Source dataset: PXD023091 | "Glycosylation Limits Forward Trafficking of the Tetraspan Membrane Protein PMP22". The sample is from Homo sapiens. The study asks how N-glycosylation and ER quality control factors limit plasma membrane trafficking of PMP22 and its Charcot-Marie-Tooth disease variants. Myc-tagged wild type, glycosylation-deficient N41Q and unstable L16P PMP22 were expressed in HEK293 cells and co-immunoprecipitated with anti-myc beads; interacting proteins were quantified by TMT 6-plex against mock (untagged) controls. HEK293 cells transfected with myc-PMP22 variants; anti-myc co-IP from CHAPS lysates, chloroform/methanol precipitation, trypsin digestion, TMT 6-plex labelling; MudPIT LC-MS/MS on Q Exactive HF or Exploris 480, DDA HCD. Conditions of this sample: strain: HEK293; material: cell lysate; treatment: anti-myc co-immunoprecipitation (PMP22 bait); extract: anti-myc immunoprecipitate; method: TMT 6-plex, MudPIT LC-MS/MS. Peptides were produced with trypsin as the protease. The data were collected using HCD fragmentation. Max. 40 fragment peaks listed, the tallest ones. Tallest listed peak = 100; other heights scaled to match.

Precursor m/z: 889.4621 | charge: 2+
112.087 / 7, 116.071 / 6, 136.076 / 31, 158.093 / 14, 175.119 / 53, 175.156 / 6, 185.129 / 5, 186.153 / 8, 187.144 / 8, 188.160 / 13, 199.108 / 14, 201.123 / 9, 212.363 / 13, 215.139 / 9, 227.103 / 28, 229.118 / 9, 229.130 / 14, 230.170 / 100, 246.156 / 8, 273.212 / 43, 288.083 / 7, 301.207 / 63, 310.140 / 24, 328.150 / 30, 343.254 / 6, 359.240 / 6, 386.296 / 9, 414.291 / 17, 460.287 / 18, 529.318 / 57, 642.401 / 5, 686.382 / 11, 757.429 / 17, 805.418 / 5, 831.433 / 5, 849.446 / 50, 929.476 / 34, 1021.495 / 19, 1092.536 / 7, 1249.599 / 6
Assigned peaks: y(8) = 849.446, y(10) +DG = 1021.495, b(1) +(tmt)-A = 301.207, b(2) +L = 414.291, b(5) +SQQ = 757.429, b(7) +DG = 929.476, y(8)-H2O = 831.433, a(1) = 273.212, a(2) = 386.296, cleaved tag = 230.170
Call: (tmt)-ALSQQDGGPLDSTFI
Reliability: 90%
Mods: a TMT 6/10/11-plex tag on the N-terminus | Molecular formula: C75[13C]4H125N18[15N]O27 | Calculated mass: 1776.9097 Da | Precursor mass error: -0.0 ppm | Explained intensity: 45% | Cleavages seen: 4 of 14 | Source protein: Suppressor APC domain-containing protein 2 (SAPCD2, Q86UD0) | Residues: 380-394 | Protein's organism: Homo sapiens | Precursor neutral mass: 1776.910 Da | Order taken from the database: S3-Q5, D6-G7, G8-I15